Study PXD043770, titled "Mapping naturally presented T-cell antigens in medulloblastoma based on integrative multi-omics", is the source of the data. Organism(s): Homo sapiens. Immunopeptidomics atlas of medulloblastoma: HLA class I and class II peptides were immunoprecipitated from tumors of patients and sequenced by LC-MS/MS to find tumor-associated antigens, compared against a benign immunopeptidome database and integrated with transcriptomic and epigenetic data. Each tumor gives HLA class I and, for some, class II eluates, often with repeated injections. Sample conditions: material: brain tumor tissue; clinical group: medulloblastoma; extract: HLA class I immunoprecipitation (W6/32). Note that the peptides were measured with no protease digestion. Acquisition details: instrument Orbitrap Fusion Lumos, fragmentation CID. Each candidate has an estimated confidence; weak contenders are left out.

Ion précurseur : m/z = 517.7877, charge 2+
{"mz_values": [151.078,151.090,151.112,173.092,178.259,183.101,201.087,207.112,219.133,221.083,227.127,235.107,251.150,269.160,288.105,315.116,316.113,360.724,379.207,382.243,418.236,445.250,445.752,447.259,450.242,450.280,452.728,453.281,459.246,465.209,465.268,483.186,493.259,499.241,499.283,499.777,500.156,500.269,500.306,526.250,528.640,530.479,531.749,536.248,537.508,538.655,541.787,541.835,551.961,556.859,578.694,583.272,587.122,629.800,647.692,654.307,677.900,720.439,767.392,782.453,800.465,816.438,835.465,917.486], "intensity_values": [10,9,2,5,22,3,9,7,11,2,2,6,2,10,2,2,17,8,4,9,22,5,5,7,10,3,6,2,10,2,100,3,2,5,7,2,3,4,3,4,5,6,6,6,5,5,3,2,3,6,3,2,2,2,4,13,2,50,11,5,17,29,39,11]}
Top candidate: YAFAHILTV
Probability: 0.90
Also possible: none found
PTMs: none | Theoretical neutral mass: 1033.5597 Da | Intensity explained: 18% | Taxon: Homo sapiens | Residues whose order the peaks leave open: Y1-A2, F3-L7
Fragment assignments: 207.112 [a2]; 219.133 [y2]; 235.107 [b2]; 450.242 [b8-H2O 2+]; 459.246 [b8 2+]; 782.453 [y7-H2O]; 800.465 [y7]; 816.438 [b7]; 917.486 [b8]